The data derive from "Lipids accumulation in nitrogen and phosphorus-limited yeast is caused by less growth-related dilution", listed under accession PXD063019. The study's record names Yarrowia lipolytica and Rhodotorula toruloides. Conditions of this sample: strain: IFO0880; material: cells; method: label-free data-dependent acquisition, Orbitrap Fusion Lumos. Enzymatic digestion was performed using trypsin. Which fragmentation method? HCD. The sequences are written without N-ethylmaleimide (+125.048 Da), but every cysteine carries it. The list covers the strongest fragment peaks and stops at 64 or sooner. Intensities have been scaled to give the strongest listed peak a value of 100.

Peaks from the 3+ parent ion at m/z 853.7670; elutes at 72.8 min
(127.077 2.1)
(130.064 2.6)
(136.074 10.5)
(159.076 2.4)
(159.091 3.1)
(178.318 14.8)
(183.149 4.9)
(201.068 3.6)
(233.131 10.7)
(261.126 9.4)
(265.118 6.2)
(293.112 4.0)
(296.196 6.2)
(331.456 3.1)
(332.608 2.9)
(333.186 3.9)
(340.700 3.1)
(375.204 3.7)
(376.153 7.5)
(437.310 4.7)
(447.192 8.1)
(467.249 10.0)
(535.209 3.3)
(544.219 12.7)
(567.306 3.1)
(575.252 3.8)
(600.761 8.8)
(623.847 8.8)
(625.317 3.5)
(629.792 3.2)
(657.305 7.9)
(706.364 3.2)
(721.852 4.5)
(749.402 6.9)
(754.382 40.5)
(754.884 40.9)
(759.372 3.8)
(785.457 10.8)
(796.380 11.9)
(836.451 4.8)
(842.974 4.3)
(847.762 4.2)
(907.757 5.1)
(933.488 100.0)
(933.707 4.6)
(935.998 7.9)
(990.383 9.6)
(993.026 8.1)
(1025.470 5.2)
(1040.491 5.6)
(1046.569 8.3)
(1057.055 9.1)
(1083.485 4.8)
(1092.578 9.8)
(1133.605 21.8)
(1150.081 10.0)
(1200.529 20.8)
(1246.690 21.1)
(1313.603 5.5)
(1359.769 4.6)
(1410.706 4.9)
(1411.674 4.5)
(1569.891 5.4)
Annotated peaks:
m/z 233.13: a2
m/z 261.13: b2
m/z 375.20: y7²⁺
m/z 376.15: b3
m/z 437.31: internal-PLIL
m/z 447.19: b4
m/z 467.25: y9²⁺
m/z 567.31: y11²⁺
m/z 575.25: b5
m/z 623.85: y12²⁺
m/z 749.40: y7
m/z 785.46: y15²⁺
m/z 842.97: y16²⁺
m/z 847.76: precursor-H2O³⁺
m/z 933.49: y9
m/z 936.00: y18²⁺
m/z 990.38: b9
m/z 993.03: y19²⁺
m/z 1046.57: y10
m/z 1057.06: y20²⁺
m/z 1092.58: y21²⁺
m/z 1133.61: y11
m/z 1150.08: y22²⁺
m/z 1200.53: b11
m/z 1246.69: y12
m/z 1313.60: b12
m/z 1359.77: y13
m/z 1569.89: y15
ID: M(+15.99)LDAQNGEDPLILSLPSPHSGPVR
Probability correct: 0.99
Modifications: oxidation on M1